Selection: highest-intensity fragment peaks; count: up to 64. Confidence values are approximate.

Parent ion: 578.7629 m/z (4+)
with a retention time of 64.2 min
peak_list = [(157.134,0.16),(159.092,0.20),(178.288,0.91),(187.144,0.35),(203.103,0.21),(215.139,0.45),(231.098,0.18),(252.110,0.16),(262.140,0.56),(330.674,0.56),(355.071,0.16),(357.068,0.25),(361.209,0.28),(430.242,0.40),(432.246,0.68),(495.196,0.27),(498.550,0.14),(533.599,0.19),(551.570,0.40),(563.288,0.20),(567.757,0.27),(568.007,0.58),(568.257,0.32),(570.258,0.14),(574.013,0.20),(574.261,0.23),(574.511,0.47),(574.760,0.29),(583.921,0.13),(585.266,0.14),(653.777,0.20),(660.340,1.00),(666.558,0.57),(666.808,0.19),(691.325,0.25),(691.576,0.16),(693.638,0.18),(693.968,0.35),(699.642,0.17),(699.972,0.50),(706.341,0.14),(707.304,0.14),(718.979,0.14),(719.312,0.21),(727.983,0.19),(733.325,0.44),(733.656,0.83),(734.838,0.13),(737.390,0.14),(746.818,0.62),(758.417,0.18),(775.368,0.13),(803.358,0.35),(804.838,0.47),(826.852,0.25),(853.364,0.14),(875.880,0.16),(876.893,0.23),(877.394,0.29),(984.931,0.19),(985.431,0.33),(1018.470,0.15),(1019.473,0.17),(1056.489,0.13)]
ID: ITESEFLWQHNQDPMAVDK + an aluminium ion in place of three protons (+23.958 Da) (site open)
Est. probability: 90%
Alternative assignments: none
From protein: Transaldolase B (talB, P0A871) | Location: 276-294 | Taxon: Escherichia coli
Fragment assignments:
660.340  y6
733.656  y18 3+
432.246  y4
746.818  y12 2+
262.140  y2
330.674  y6 2+
699.972  y17 3+
574.511  p-NH3 4+
215.139  b2
187.144  a2
803.358  y13 2+
985.431  y16 2+ 13C
877.394  y14 2+ 13C
574.760  p-NH3 4+ 13C
361.209  y3
826.852  b13 2+
876.893  y14 2+
574.261  p-H2O 4+
203.103  internal TE-CO
563.288  y5
653.777  y11 2+
159.092  imm(W)
984.931  y16 2+
231.098  internal TE
252.110  internal HN

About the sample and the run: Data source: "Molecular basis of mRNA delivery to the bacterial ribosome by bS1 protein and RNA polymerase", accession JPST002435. Sample origin: Escherichia coli. Sample details: fraction: peptide SEC fraction 9. Proteolysis was carried out with trypsin. Spectra from Orbitrap Fusion Lumos, fragmentation method HCD.